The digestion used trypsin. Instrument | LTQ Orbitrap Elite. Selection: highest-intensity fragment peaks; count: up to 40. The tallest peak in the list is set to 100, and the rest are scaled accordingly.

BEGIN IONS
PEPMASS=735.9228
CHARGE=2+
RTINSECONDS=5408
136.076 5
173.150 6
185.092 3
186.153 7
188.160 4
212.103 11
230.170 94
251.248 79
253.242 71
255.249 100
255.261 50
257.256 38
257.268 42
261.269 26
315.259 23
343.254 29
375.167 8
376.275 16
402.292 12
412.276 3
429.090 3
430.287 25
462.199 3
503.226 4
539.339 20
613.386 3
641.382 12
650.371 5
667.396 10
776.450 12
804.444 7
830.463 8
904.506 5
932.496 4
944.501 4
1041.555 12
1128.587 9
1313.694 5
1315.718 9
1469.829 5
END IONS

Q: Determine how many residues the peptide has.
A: The peptide is 8 residues long.

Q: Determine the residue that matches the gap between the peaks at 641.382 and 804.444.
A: The peaks are 163.062 apart, matching tyrosine (Y) with residue mass 163.063.

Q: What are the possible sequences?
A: (+229.16)-LSPNYQYK(+229.16) [99%]

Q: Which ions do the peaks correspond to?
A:
y1 376.28
y2 539.34
y3 667.40
y4 830.46
y5 944.50
y6 1041.56
y7 1128.59
b1 343.25
b2 430.29
b4 641.38
b5 804.44
b6 932.50
y3-NH3 650.37
b2-H2O 412.28
a1 315.26
a2 402.29
a4 613.39
a5 776.45
a6 904.51
internal PNY 375.17
internal SPNY 462.20
internal PNYQ 503.23
imm(Y) 136.08
intact tag 230.17

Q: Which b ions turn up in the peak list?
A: b1, b2, b4, b5 and b6.

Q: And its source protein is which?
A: Cytochrome c oxidase subunit NDUFA4 (A0A3Q2DK13), residues 71 to 78.

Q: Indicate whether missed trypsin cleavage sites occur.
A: None were missed.

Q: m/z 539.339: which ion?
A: Ion: y2. m/z: 539.339. Corresponds to the last 2 residues (YK), charge 1+.